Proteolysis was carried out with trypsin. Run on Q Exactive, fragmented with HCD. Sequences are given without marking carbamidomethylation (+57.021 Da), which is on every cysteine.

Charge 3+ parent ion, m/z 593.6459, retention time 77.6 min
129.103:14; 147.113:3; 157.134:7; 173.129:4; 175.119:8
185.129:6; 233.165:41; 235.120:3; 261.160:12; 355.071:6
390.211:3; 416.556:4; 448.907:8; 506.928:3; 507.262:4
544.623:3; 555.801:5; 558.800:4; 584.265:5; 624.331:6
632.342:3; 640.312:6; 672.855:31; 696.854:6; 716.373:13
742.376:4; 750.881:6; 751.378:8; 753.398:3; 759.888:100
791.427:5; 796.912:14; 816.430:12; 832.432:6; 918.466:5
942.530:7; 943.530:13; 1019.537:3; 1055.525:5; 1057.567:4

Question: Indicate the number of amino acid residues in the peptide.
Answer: The peptide is 15 residues long.

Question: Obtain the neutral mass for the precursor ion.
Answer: 1777.916 Da; that is (m/z − 1.00728) times 3.

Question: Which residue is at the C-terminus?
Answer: R (arginine).

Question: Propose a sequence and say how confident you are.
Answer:
1) FLSSPHYTTLTEARR | 0.99

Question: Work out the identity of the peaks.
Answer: y1 at 175.119, a2 at 233.165, internal PH at 235.120, b2 at 261.160, y13^3 at 506.928, y13^3 13C at 507.262, y14^3 at 544.623, y9^2 at 555.801, y10^2 at 624.331, y11^2 at 672.855, y12^2 at 716.373, y13-H2O^2 at 750.881, y13-NH3^2 at 751.378, y13^2 at 759.888, y14^2 at 816.430